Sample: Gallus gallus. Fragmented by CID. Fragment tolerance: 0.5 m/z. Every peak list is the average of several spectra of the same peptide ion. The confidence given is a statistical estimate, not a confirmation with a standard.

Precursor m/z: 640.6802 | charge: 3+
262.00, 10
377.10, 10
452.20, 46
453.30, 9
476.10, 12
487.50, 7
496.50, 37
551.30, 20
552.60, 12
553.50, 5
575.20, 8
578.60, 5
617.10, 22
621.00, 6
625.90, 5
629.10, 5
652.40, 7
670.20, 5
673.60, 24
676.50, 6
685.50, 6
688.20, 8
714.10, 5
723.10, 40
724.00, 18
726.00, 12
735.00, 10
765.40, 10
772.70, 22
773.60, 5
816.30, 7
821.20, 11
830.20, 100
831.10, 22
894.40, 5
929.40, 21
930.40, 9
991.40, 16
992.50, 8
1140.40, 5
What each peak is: y3 +YNR at 452.20; y4 +V at 551.30; y5 +T at 652.40; y6 +L at 765.40; y7 +E at 894.40; y8 +P at 991.40; y8²⁺ at 496.50; y9²⁺ +L at 552.60; y10²⁺ +K at 617.10; y11²⁺ +L at 673.60; y12²⁺ +V at 723.10; y13²⁺ +V at 772.70; y14²⁺ +D at 830.20; b2 +TC[+57.0215] at 262.00; b3 +D at 377.10; b4 +V at 476.10; b5 +V at 575.20; b6 +L at 688.20; b8 +KL at 929.40; b12²⁺ at 685.50; b13²⁺ +V at 735.00; y12-H2O²⁺ at 714.10; b6-H2O at 670.20; b11-H2O²⁺ at 625.90; b12-H2O²⁺ at 676.50; b13-H2O²⁺ at 726.00; y3 iso1 at 453.30; b8 iso1 at 930.40; y8 iso1 at 992.50
Peptide matches: {"TC[+57.0215]DVVLKLPELTVYNR": "99%"}
Explained intensity: 84%
Bond coverage: 12 of 15